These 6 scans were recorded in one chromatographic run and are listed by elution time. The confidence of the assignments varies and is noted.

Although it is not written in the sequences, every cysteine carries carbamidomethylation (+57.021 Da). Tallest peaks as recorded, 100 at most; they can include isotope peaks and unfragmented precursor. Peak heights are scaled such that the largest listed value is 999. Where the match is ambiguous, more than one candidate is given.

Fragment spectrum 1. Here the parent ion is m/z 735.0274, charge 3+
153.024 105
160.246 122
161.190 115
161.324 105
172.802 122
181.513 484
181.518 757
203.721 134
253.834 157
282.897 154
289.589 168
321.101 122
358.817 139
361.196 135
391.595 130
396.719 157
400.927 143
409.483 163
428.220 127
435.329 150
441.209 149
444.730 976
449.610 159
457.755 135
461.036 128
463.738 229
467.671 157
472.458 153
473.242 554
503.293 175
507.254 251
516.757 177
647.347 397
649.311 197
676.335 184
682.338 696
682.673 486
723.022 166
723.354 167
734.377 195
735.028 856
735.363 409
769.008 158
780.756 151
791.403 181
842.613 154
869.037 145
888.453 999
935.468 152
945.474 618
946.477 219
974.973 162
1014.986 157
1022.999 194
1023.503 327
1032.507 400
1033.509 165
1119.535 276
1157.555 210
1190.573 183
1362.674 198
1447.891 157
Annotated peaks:
503.293	y5
647.347	y7
791.403	y9
888.453	y10
444.730	y10++
945.474	y11
473.242	y11++
1032.507	y12
516.757	y12++
1119.535	y13
1190.573	y14
1022.999	y23++
682.338	y23+++
507.254	b11++
1014.986	b24++
649.311	b15-H2O++
735.028	prec+++
682.673	y23+++ 13C
735.363	prec+++ 13C
946.477	y11 13C
1023.503	y23++ 13C
1033.509	y12 13C
Likeliest peptide: ASPGTGKNTAQASSGPGSGSGSLAR [90%]
Bonds covered: 10 of 24 | Measured neutral mass: 2202.060 Da | Residues whose order the peaks leave open: A1-S2, P3-Q11, G17-S18, G19-S20, G21-A24

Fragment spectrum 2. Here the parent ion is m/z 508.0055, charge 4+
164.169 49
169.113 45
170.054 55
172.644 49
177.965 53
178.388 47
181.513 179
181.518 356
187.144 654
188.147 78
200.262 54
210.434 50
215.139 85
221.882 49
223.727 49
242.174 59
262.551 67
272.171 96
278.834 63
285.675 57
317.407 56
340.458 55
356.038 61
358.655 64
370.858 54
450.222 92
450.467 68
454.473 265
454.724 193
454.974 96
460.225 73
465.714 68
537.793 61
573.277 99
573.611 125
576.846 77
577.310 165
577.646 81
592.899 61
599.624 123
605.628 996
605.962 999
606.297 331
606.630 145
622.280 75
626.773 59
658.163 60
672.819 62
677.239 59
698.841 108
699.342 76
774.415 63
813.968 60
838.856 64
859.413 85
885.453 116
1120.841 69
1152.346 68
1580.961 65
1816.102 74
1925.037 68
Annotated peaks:
272.171	y2
885.453	y10
698.841	y15++
859.413	y18++
573.277	y18+++
605.628	y19+++
454.473	y19++++
215.139	b2
187.144	a2
188.147	a2 13C
454.724	y19++++ 13C
454.974	y19++++ 13C2
573.611	y18+++ 13C
605.962	y19+++ 13C
606.297	y19+++ 13C2
606.630	y19+++ 13C3
699.342	y15++ 13C
Likeliest peptide: TLPPSHPGYGHGGTGGNGLPR [90%]
Bonds covered: 5 of 20 | Measured neutral mass: 2027.993 Da | Residues whose order the peaks leave open: T1-L2, P4-H6, P7-H11, G12-L19, P20-R21

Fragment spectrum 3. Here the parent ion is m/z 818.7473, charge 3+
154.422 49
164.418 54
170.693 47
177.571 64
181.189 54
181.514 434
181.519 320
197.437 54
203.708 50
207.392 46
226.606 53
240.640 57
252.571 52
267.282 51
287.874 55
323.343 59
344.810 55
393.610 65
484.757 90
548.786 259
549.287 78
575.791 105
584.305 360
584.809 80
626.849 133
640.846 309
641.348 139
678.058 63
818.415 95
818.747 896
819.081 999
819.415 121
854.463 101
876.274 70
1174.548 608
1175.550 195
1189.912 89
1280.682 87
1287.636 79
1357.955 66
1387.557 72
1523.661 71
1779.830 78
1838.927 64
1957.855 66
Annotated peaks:
1174.548	y12
1287.636	y13
854.463	b7
484.757	b8++
548.786	b9++
584.305	b10++
1280.682	b11
640.846	b11++
575.791	b10-NH3++
818.747	prec+++
549.287	b9++ 13C
584.809	b10++ 13C
641.348	b11++ 13C
819.081	prec+++ 13C
819.415	prec+++ 13C2
1175.550	y12 13C
Likeliest peptide: RFVSNLHNQAIPSGDTPGPGAYR [60%]
Measured neutral mass: 2453.220 Da

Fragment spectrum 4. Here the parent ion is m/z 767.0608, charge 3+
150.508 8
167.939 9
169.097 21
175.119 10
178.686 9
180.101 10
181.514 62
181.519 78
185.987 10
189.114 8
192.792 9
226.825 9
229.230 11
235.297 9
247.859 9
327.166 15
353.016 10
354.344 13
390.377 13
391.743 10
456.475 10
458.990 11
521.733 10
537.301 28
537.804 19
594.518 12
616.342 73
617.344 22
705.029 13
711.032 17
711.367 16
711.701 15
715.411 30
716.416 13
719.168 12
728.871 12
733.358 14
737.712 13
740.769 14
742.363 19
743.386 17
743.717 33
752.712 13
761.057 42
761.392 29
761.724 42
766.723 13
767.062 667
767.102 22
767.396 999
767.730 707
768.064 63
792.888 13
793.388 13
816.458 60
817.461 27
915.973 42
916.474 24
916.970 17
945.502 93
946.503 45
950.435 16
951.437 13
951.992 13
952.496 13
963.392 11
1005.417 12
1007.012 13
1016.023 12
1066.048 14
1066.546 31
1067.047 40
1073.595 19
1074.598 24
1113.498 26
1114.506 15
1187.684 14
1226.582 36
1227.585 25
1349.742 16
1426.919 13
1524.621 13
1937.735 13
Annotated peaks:
175.119	y1
616.342	y6
715.411	y7
816.458	y8
945.502	y9
1073.595	y10
537.301	y10++
1349.742	y12
915.973	y17++
1066.048	y20++
711.032	y20+++
743.386	y21+++
169.097	b2
950.435	b10
1113.498	b11
1226.582	b12
742.363	b14++
792.888	b15++
1007.012	y19-NH3++
733.358	b14-H2O++
761.057	prec-H2O+++
767.062	prec+++
327.166	internal PTQ
537.804	y10++ 13C
617.344	y6 13C
711.367	y20+++ 13C
711.701	y20+++ 13C2
716.416	y7 13C
743.717	y21+++ 13C
761.392	prec-H2O+++ 13C
761.724	prec-H2O+++ 13C2
767.396	prec+++ 13C
767.730	prec+++ 13C2
768.064	prec+++ 13C3
793.388	b15++ 13C
817.461	y8 13C
916.474	y17++ 13C
916.970	y17++ 13C2
946.503	y9 13C
951.437	b10 13C
1066.546	y20++ 13C
1067.047	y20++ 13C2
1074.598	y10 13C
1114.506	b11 13C
1227.585	b12 13C
Likeliest peptide: APTQAGHDTAYLKETVGEALAR [90%]
Bonds covered: 11 of 21 | Measured neutral mass: 2298.161 Da | Residues whose order the peaks leave open: T3-A5, G6-A10, G17-A21

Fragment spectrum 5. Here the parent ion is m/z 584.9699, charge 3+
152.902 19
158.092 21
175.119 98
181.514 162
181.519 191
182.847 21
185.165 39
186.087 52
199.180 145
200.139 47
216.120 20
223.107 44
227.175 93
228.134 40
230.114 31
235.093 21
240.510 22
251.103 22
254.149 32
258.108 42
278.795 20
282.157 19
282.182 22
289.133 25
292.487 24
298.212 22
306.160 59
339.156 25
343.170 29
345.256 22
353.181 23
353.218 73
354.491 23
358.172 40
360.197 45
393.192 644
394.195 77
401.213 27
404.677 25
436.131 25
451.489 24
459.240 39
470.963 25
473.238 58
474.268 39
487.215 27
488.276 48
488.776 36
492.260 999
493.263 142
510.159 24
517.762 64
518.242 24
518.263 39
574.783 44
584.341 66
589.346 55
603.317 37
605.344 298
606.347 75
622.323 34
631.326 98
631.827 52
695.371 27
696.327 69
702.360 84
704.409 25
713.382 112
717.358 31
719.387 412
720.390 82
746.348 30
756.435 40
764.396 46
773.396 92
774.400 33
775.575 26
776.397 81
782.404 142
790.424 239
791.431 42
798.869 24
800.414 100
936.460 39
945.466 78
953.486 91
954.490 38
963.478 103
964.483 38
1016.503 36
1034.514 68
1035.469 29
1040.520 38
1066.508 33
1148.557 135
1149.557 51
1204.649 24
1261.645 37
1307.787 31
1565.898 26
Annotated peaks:
175.119	y1
306.160	y2
393.192	y3
492.260	y4
605.344	y5
719.387	y6
360.197	y6++
790.424	y7
953.486	y8
1040.520	y9
227.175	b2
713.382	b6
800.414	b7
963.478	b8
1034.514	b9
1148.557	b10
1261.645	b11
158.092	y1-NH3
289.133	y2-NH3
702.360	y6-NH3
773.396	y7-NH3
936.460	y8-NH3
695.371	b6-H2O
782.404	b7-H2O
945.466	b8-H2O
1016.503	b9-H2O
199.180	a2
186.087	internal AN
200.139	internal NL-CO
223.107	internal SY-CO
228.134	internal NL
230.114	internal TQ
251.103	internal SY
258.108	internal QE
358.172	internal TQQ
487.215	internal TQQE
394.195	y3 13C
493.263	y4 13C
606.347	y5 13C
720.390	y6 13C
774.400	y7-NH3 13C
791.431	y7 13C
954.490	y8 13C
964.483	b8 13C
1149.557	b10 13C
Likeliest peptide: LLTQQESYANLVSMR [99%]
Bonds covered: 10 of 14 | Measured neutral mass: 1751.888 Da | Residues whose order the peaks leave open: T3-E6

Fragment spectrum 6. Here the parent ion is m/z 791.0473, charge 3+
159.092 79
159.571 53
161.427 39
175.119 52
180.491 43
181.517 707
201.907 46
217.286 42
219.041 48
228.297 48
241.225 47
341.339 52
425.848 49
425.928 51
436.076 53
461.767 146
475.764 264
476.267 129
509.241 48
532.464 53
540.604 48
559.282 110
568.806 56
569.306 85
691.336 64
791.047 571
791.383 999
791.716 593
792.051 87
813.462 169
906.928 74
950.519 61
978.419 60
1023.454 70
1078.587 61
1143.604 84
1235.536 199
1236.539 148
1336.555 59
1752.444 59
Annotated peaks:
175.119	y1
559.282	y5
1023.454	y9
1235.536	y11
813.462	b7
950.519	b8
475.764	b8++
568.806	b9++
906.928	b15++
791.047	prec+++
159.092	immonium W
476.267	b8++ 13C
791.383	prec+++ 13C
791.716	prec+++ 13C2
792.051	prec+++ 13C3
1236.539	y11 13C
Likeliest peptide: FRIVPEAHWPDFAMDAPTDR [90%]
Bonds covered: 6 of 19 | Measured neutral mass: 2370.120 Da | Residues whose order the peaks leave open: F1-A7, P10-D11, F12-D15, A16-D19

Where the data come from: Taxonomy: Chlamydomonas reinhardtii. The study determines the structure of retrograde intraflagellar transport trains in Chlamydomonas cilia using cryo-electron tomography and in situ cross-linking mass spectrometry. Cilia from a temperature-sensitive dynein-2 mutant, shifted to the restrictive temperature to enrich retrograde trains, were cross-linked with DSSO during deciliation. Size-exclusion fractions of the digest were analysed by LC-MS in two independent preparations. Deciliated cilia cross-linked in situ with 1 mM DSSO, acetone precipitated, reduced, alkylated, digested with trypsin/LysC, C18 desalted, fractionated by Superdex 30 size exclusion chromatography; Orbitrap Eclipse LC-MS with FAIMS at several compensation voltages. Conditions of this sample: strain: CC-4422 (dhc1b-3, mt+); genotype: dhc1b-3 temperature-sensitive dynein-2 heavy chain mutant; material: cilia; treatment: 34 °C for 10 hours, in situ DSSO cross-linking; medium: Tris-acetate-phosphate (TAP); extract: DSSO cross-linked peptides, size exclusion chromatography fraction; fraction: SEC C4. Enzyme: trypsin. Instrument for these spectra: Orbitrap Eclipse.